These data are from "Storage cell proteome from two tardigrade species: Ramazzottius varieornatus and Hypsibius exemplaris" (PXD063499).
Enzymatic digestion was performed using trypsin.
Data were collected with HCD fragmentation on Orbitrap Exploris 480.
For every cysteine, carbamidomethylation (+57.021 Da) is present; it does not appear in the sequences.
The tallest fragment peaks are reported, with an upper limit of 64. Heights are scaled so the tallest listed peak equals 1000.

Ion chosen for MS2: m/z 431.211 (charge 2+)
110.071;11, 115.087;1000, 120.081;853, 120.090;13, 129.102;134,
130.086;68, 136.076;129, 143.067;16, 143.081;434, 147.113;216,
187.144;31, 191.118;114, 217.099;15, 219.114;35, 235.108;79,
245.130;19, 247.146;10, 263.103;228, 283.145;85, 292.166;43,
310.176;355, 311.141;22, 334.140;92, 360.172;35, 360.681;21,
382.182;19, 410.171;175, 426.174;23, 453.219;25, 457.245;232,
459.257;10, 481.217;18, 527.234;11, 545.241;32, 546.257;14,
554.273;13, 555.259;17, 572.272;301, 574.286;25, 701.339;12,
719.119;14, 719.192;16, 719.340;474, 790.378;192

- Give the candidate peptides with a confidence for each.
  AAFDFYK
Estimated confidence: 99%

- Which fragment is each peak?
  115.087 a2+; 120.081 immonium F; 129.102 y1-H2O+; 130.086 y1-NH3+; 136.076 immonium Y; 143.081 b2+; 147.113 y1+; 191.118 internal-AF-CO; 219.114 internal-AF; 235.108 internal-FD-CO; 263.103 internal-FD; 283.145 internal-FY-CO; 292.166 y2-H2O+; 310.176 y2+; 311.141 internal-FY; 334.140 internal-AFD; 360.172 y5++; 410.171 internal-FDF; 457.245 y3+; 572.272 y4+; 719.340 y5+; 790.378 y6+

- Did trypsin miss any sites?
  No.